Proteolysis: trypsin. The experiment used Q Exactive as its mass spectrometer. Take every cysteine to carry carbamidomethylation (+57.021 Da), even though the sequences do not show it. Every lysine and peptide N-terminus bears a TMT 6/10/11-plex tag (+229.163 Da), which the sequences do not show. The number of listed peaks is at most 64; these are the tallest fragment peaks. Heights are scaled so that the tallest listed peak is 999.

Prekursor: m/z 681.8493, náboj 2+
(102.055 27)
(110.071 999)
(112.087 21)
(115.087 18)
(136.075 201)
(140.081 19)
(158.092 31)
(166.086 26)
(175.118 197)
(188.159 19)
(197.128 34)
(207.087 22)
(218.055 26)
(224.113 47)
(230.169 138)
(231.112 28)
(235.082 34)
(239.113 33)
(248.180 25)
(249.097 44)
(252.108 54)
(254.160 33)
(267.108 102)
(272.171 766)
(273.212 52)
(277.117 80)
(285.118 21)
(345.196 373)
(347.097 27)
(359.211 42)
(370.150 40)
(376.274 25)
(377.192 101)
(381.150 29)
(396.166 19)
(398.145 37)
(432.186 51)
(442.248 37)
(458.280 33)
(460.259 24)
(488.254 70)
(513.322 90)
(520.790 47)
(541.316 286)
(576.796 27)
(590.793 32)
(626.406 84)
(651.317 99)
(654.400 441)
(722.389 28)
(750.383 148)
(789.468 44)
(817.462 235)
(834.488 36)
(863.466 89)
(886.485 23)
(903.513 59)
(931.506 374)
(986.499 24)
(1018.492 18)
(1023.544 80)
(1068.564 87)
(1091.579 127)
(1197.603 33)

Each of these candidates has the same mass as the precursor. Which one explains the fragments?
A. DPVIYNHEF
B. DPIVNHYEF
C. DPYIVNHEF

Result: A, DPVIYNHEF. The matched b and y ions number 11 for A, 7 for B and 9 for C.

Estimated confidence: confident, 99%
Matched peaks: y1 = 166.086, y3 = 432.186, y8 = 1018.492, b1 = 345.196, b2 = 442.248, b3 = 541.316, b4 = 654.400, b5 = 817.462, b6 = 931.506, b7 = 1068.564, b8 = 1197.603, y2-H2O = 277.117, b8-NH3^2+ = 590.793, a3 = 513.322, a4 = 626.406, a5 = 789.468, a6 = 903.513, internal PV = 197.128, internal NH-CO = 224.113, internal HE-CO = 239.113, internal HE-H2O = 249.097, internal NH = 252.108, internal HE = 267.108, internal NHE = 381.150, immonium E = 102.055, immonium H = 110.071, immonium Y = 136.075, cleaved tag = 230.169